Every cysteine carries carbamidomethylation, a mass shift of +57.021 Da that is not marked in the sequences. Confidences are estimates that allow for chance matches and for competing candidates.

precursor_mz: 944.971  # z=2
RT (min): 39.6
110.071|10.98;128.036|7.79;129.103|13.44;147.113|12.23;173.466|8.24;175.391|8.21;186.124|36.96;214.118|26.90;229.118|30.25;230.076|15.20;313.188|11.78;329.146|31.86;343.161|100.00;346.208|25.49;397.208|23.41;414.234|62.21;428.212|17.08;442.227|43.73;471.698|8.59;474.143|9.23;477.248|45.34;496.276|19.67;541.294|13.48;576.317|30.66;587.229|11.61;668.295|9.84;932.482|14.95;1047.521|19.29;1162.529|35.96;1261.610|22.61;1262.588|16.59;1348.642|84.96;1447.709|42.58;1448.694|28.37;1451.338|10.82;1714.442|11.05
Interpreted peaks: 129.10 = y(1)-H2O+; 147.11 = y(1)+; 186.12 = int(NV-CO); 214.12 = int(NV); 229.12 = b(2)+; 230.08 = int(DN); 313.19 = int(NVV); 329.15 = int(DNV); 343.16 = b(3)+; 346.21 = y(3)+; 414.23 = a(4)+; 428.21 = int(DNVV); 442.23 = b(4)+; 477.25 = y(4)+; 541.29 = b(5)+; 576.32 = y(5)+; 932.48 = y(9)+; 1047.52 = y(10)+; 1162.53 = y(11)+; 1261.61 = y(12)+; 1348.64 = y(13)+; 1447.71 = y(14)+
Best candidate: LDNVVSVDDGDAIVMAQK
ID confidence: 99%
PTMs: none | Molecular formula: C79H133N21O30S | Intensity explained: 80% | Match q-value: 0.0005 | Measured neutral mass: 1887.927 Da

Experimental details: Peptides were generated by digestion with trypsin. The instrument was Q Exactive HF, and the fragmentation method was HCD.